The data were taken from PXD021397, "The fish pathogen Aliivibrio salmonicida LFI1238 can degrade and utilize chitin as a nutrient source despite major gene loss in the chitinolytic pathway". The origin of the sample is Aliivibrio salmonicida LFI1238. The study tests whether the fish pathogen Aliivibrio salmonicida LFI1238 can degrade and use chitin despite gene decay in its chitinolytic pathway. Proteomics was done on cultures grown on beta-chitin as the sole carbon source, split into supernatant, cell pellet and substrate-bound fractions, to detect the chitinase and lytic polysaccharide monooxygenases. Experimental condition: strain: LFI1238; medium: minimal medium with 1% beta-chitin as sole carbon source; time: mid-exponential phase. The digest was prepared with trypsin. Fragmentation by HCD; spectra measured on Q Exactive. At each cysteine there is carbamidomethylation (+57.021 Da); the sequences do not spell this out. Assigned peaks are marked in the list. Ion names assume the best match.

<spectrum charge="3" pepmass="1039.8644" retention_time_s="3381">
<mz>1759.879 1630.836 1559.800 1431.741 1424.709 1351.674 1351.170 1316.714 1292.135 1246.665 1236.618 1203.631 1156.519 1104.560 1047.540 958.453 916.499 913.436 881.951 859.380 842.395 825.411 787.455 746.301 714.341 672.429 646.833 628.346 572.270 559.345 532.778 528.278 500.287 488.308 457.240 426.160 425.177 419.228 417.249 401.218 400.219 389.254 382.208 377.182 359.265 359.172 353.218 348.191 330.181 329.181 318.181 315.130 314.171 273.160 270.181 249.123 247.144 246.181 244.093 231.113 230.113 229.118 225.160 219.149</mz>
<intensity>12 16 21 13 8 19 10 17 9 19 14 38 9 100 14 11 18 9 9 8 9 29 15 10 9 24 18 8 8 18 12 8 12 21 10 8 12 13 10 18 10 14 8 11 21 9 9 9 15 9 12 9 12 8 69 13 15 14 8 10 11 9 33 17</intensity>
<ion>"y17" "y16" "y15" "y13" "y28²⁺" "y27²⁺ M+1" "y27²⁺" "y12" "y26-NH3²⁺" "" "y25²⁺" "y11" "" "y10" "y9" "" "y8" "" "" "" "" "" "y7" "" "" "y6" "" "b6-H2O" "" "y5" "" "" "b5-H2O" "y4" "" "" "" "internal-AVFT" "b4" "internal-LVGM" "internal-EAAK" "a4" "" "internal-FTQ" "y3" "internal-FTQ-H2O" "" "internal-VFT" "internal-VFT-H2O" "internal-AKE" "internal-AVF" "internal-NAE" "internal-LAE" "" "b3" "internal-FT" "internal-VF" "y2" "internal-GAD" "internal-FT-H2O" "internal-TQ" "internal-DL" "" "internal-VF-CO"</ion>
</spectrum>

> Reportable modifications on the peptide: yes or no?
No, nothing to report.

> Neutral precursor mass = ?
By the relation M = (m/z − 1.00728) × 3, M is 3116.571 Da.

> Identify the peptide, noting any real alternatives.
1) VAVFTQGANAEAAKEAGADLVGMEDLAELVK	99%

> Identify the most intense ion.
At m/z 1104.560 the ion is y10, which denotes the last 10 residues (GMEDLAELVK), charge 1+.

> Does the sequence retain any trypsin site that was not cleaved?
1, C-terminal to K14.